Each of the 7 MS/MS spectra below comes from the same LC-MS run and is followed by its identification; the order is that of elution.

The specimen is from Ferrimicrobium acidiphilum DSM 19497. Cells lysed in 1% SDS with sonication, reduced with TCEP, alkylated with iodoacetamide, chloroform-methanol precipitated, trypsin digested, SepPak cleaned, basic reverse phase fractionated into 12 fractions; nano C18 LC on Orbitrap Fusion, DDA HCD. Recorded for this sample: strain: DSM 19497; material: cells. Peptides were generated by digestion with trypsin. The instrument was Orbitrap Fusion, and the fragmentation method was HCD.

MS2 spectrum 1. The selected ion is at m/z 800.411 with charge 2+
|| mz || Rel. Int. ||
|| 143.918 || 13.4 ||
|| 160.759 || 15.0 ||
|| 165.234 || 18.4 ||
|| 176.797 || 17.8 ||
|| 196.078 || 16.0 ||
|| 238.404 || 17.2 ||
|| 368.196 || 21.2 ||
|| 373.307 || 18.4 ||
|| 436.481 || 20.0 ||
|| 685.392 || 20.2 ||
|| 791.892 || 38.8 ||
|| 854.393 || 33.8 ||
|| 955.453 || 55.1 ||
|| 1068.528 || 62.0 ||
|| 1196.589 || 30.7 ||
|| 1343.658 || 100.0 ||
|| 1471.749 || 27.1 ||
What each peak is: 1343.658 -> y_12 | 1068.528 -> y_10 | 955.453 -> y_9 | 791.892 -> precursor-NH3 2+ | 854.393 -> y_8 | 1196.589 -> y_11
Top candidate: KQFQLTYASSPSSR (prob. 0.90)
Formula: C70H110N20O23 | Measured neutral mass: 1598.807 Da

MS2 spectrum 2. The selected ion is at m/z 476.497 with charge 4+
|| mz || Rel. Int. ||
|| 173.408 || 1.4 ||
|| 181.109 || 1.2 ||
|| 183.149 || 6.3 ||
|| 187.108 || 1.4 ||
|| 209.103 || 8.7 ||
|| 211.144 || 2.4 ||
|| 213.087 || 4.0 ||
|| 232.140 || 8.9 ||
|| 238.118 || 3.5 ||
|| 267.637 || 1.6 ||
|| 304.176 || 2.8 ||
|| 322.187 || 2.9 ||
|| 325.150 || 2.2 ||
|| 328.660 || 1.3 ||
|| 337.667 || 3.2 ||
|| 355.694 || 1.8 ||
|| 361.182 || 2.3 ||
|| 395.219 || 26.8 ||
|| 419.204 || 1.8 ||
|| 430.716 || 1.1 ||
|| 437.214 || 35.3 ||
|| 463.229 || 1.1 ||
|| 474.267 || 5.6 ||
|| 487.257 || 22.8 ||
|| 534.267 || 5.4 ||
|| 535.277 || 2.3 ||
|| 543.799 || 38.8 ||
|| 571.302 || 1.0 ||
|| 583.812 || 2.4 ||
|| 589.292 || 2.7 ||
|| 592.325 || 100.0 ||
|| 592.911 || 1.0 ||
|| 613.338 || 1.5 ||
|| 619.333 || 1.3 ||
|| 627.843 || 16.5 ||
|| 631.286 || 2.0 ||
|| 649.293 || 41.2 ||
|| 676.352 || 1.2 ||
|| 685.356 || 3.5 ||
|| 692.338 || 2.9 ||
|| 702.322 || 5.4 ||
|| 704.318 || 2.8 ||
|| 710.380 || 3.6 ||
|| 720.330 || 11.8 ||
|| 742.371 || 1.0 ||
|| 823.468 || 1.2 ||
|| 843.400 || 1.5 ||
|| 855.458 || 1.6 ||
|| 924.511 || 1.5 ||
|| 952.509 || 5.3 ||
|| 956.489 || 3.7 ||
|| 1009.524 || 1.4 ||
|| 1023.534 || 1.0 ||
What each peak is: 592.325 -> y_10 2+ | 649.293 -> b_6 | 543.799 -> y_9 2+ | 437.214 -> b_4 | 395.219 -> y_10 3+ | 487.257 -> y_8 2+ | 627.843 -> y_11 2+ | 720.330 -> b_7 | 232.140 -> y_2 | 209.103 -> b_2 | 183.149 -> PI-CO internal | 474.267 -> y_4 | 702.322 -> b_7-H2O | 534.267 -> b_5 | 213.087 -> DP internal | 710.380 -> PIIRDD internal | 685.356 -> y_12 2+ | 322.187 -> b_3 | 692.338 -> a_7 | 704.318 -> y_6 | 304.176 -> b_3-H2O | 589.292 -> y_5 | 211.144 -> PI internal | 583.812 -> y_10-NH3 2+ | 361.182 -> y_3 | 325.150 -> b_6 2+ | 631.286 -> b_6-H2O | 419.204 -> b_4-H2O | 267.637 -> b_5 2+ | 843.400 -> y_7-NH3 | 619.333 -> y_11-NH3 2+ | 181.109 -> a_2 | 676.352 -> y_12-H2O 2+ | 430.716 -> y_7 2+
Top candidate: HALDPDAPIIRDDLEGR (prob. 0.99)
Formula: C81H131N25O28 | Measured neutral mass: 1901.959 Da

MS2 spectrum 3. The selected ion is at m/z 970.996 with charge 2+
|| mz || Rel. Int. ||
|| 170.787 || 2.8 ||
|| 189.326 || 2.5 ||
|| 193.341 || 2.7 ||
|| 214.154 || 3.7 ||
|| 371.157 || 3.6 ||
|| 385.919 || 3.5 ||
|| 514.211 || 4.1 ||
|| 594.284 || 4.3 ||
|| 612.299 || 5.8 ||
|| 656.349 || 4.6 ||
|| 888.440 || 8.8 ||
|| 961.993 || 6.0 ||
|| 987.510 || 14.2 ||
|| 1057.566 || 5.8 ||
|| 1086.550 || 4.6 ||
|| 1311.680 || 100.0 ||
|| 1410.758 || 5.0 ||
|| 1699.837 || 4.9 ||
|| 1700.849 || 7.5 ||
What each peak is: 1311.680 -> y_13 | 987.510 -> y_9 | 888.440 -> y_8 | 1700.849 -> y_17 isotope | 961.993 -> precursor-H2O 2+ | 612.299 -> b_6-H2O | 1410.758 -> y_14 | 1699.837 -> y_17 | 656.349 -> y_13 2+ | 514.211 -> b_5-NH3 | 214.154 -> a_2
Top candidate: QISDSVPGAVVGTC(cam)PANLR (prob. 0.90)
Formula: C81H137N25O28S | Measured neutral mass: 1939.977 Da

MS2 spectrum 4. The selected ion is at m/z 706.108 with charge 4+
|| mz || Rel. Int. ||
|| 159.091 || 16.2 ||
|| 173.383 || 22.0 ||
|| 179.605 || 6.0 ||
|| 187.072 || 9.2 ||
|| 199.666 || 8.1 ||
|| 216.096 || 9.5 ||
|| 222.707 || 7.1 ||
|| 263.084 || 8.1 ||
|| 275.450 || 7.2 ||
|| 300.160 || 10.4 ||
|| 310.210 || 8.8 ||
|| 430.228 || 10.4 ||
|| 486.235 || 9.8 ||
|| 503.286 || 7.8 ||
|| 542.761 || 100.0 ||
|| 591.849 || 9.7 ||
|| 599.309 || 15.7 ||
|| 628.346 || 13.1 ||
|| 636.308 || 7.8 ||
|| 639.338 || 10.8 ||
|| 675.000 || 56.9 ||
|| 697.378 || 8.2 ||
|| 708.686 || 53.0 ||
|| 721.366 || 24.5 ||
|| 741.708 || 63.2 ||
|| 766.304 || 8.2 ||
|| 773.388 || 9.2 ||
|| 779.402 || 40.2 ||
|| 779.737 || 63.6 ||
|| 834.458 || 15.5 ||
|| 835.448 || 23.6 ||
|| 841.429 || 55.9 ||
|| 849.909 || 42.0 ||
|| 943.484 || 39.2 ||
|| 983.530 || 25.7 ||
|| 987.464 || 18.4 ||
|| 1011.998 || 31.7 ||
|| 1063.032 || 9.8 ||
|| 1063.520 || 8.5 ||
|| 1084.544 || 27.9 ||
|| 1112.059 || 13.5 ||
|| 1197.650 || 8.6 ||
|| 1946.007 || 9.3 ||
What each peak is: 779.737 -> y_21 3+ isotope | 741.708 -> y_20 3+ | 675.000 -> y_18 3+ | 841.429 -> y_22 3+ | 708.686 -> y_19 3+ | 849.909 -> y_15 2+ | 779.402 -> y_21 3+ | 1011.998 -> y_18 2+ | 159.091 -> Imm-W | 1112.059 -> y_20 2+ | 300.160 -> b_3 | 486.235 -> b_4 | 187.072 -> b_2 | 636.308 -> y_11 2+
Top candidate: DAIWLVTPNLPSKDAPIGEDERDNR (prob. 0.90)
Formula: C122H193N35O42 | Measured neutral mass: 2820.403 Da

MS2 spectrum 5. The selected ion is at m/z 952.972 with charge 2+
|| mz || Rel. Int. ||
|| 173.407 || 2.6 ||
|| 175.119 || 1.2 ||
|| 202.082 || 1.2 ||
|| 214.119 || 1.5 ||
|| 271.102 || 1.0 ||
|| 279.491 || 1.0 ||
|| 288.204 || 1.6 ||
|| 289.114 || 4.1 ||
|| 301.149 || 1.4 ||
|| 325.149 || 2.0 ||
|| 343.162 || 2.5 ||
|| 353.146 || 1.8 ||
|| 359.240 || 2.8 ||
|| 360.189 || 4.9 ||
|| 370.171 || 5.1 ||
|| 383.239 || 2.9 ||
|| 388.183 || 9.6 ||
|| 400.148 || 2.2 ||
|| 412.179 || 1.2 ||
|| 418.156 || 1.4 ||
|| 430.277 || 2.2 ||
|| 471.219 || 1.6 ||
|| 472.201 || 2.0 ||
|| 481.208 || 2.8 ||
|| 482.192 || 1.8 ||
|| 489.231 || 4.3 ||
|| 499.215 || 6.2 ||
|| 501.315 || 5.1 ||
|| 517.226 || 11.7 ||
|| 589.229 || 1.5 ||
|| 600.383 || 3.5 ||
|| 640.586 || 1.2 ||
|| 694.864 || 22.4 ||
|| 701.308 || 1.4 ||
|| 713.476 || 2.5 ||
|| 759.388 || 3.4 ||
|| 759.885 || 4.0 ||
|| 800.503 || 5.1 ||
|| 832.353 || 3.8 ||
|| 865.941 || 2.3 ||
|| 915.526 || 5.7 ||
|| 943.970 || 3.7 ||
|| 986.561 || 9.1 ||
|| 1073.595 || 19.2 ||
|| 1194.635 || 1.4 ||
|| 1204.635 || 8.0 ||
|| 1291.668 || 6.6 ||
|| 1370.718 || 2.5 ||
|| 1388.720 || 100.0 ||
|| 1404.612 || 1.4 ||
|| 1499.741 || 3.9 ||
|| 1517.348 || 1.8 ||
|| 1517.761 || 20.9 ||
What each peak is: 1388.720 -> y_14 | 694.864 -> y_14 2+ | 1517.761 -> y_15 | 1073.595 -> y_11 | 517.226 -> b_6 | 388.183 -> b_5 | 986.561 -> y_10 | 1204.635 -> y_12 | 1291.668 -> y_13 | 499.215 -> b_6-H2O | 915.526 -> y_9 | 501.315 -> y_5 | 370.171 -> b_5-H2O | 800.503 -> y_8 | 360.189 -> a_5 | 489.231 -> a_6 | 289.114 -> b_4 | 759.885 -> y_15 2+ isotope | 1499.741 -> y_15-H2O | 832.353 -> b_9 | 943.970 -> precursor-H2O 2+ | 600.383 -> y_6 | 759.388 -> y_15 2+ | 359.240 -> y_3 | 343.162 -> GGVE internal | 1370.718 -> y_14-H2O | 865.941 -> y_18 2+ | 430.277 -> y_4 | 288.204 -> y_2 | 214.119 -> GGV internal | 589.229 -> PSMSAD internal | 701.308 -> b_8 | 301.149 -> SGGV internal | 202.082 -> SGG internal | 175.119 -> y_1 | 271.102 -> b_4-H2O
Top candidate: SSGGVEPSMSADSIVAAALR (prob. 0.99)
Formula: C78H133N23O30S | Measured neutral mass: 1903.929 Da

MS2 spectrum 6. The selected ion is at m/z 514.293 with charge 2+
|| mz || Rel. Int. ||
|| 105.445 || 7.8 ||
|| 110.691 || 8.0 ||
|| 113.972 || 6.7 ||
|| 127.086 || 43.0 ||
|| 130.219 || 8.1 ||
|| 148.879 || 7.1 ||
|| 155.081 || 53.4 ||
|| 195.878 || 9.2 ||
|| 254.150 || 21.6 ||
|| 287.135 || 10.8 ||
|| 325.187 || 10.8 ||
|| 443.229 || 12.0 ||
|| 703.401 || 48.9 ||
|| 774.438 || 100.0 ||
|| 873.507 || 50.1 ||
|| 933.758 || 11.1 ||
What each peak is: 774.438 -> y_7 | 155.081 -> b_2 | 873.507 -> y_8 | 703.401 -> y_6 | 127.086 -> a_2 | 254.150 -> b_3 | 325.187 -> b_4 | 287.135 -> ASQ internal
Top candidate: GPVASQEVIK (prob. 0.90)
Formula: C45H78N12O15 | Measured neutral mass: 1026.571 Da

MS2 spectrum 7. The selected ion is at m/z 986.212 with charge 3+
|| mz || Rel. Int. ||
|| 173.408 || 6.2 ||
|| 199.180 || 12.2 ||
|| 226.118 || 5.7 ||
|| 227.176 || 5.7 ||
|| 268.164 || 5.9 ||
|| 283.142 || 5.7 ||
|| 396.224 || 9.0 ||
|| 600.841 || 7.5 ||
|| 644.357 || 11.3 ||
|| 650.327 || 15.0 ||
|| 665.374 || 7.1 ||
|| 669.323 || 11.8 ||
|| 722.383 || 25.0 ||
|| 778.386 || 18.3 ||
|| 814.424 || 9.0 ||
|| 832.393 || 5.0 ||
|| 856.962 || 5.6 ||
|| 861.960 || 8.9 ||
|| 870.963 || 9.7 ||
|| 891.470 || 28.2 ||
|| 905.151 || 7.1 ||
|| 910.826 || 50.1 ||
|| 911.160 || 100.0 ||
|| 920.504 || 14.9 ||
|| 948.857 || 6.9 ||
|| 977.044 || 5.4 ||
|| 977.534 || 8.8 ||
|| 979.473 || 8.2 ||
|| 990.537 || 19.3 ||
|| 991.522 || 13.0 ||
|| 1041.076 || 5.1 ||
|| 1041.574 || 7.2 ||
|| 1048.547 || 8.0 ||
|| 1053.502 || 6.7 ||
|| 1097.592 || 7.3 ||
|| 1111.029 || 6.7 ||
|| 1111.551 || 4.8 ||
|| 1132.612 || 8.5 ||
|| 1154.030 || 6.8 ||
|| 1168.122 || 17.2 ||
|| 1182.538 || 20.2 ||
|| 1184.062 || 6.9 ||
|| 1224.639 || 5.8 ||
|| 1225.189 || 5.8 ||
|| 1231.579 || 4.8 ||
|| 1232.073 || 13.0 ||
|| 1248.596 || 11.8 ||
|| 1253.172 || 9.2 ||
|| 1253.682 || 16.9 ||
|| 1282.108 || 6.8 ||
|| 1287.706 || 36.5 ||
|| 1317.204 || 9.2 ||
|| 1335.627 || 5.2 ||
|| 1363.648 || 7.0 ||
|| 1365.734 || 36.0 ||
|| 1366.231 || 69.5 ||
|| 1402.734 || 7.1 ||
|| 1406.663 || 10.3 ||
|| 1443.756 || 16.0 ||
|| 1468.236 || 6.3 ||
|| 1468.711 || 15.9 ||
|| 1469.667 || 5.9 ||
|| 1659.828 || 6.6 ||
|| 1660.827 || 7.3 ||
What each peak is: 911.160 -> y_27 3+ isotope | 1366.231 -> y_27 2+ isotope | 910.826 -> y_27 3+ | 1287.706 -> y_12 | 1365.734 -> y_27 2+ | 891.470 -> y_8 | 990.537 -> y_9 | 778.386 -> y_7 | 1168.122 -> y_22 2+ | 1253.682 -> y_24 2+ isotope | 650.327 -> y_6 | 199.180 -> a_2 | 644.357 -> y_12 2+ | 1253.172 -> y_24 2+ | 1317.204 -> y_26 2+ | 396.224 -> PGAGI internal | 1132.612 -> y_21 2+ | 1660.827 -> y_15 isotope | 1402.734 -> y_13 | 1659.828 -> y_15 | 268.164 -> LPG internal | 226.118 -> PGA internal | 283.142 -> PGAG internal | 227.176 -> b_2
Top candidate: ILPGAGIAAVIAHLEQDPSLVIQGAEAFR (prob. 0.90)
Formula: C134H218N36O39 | Measured neutral mass: 2955.614 Da